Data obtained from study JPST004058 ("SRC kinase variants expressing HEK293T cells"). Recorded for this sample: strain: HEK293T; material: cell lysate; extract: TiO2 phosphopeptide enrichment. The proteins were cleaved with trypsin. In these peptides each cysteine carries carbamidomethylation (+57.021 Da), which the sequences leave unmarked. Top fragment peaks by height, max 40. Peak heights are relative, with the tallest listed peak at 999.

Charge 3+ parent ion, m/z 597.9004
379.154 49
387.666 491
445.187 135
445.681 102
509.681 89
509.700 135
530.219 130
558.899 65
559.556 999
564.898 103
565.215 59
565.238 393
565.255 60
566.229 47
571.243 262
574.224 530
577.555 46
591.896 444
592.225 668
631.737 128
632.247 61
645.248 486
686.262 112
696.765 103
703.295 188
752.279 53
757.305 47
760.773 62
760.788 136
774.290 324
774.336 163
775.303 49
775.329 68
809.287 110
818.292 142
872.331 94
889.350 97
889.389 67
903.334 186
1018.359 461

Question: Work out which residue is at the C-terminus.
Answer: R (arginine).

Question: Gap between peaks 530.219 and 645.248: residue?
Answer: The residue mass of aspartate (D) is 115.027, which matches the gap of 115.029.

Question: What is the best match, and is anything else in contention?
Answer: DREEDEEDAY[Phospho]ERR
Reliability: firm, 98%

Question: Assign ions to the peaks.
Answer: 559.556 -> y(12)+++, 592.225 -> precursor-NH3+++, 574.224 -> y(8)++, 387.666 -> y(5)++, 645.248 -> b(5), 1018.359 -> b(8), 591.896 -> precursor-H2O+++, 565.238 -> precursor-H3PO4+++, 774.290 -> b(6), 703.295 -> y(4), 903.334 -> b(7), 774.336 -> y(5), 760.788 -> y(11)++, 445.187 -> y(6)++, 509.700 -> y(7)++, 530.219 -> b(4), 631.737 -> y(9)++, 686.262 -> y(4)-NH3, 809.287 -> b(12)++, 889.350 -> y(6), 872.331 -> y(6)-NH3, 509.681 -> b(8)++, 565.215 -> y(8)-H2O++, 752.279 -> y(11)-NH3++, 379.154 -> y(5)-NH3++, 757.305 -> y(5)-NH3